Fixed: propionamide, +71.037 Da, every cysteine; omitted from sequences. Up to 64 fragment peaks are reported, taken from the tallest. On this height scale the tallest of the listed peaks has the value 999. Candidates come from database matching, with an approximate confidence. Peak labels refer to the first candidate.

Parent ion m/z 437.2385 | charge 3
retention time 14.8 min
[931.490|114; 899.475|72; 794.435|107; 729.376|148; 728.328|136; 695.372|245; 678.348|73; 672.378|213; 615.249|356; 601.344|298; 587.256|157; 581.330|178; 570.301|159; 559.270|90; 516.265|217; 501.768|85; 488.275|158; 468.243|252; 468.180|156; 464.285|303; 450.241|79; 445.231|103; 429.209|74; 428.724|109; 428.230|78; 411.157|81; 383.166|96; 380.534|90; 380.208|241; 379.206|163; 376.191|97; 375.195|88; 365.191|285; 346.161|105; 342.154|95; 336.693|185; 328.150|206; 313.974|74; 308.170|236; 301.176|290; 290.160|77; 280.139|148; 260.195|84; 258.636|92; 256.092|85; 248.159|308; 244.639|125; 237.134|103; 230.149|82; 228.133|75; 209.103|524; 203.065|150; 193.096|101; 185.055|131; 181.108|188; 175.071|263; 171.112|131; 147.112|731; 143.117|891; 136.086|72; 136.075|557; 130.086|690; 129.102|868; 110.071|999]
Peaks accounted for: 147.112: y1+, 248.159: y2+, 468.243: y4+, 581.330: y5+, 695.372: y6+, 794.435: y7+, 931.490: y8+, 501.768: y9++, 570.301: y10++, 380.534: y10+++, 171.112: b2+, 308.170: b3+, 379.206: b4+, 516.265: b5+, 258.636: b5++, 729.376: b7+, 365.191: b7++, 899.475: b9+, 450.241: b9++, 129.102: y1-H2O+, 130.086: y1-NH3+, 230.149: y2-H2O+, 678.348: y6-NH3+, 290.160: b3-H2O+, 143.117: a2+, 181.108: internal HA-CO, 209.103: internal HA, 228.133: internal NL, 237.134: internal VH, 346.161: internal HAH, 445.231: internal VHAH, 110.071: H immonium, 136.075: Y immonium
Best match: AVHAHVNLGYTK (confidence 99%)
PTMs: none
Calculated mass: 1308.6939 Da
Intensity explained: 66%
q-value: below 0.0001
From protein: Protein NipSnap homolog 3A (NIPSNAP3A, Q9UFN0)
Organism: Homo sapiens
Observed mass: 1308.694 Da
Order taken from the database: A1-V2
Further peaks fit a co-eluting peptide: DSAHGFLK (2+), giving 203.065: b2+, 260.195: y2+, 411.157: b4+, 464.285: y4+, 468.180: b5+, 601.344: y5+, 615.249: b6+, 672.378: y6+, 728.328: b7+

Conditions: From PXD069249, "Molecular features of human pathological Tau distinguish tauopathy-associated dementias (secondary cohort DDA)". The specimen is from Homo sapiens. Conditions of this sample: material: brain tissue, Brodmann area 39; extract: sarkosyl-insoluble fraction; clinical group: Pick's disease. enzyme=trypsin. The mass spectrometer used was Q Exactive HF, with HCD as the fragmentation method.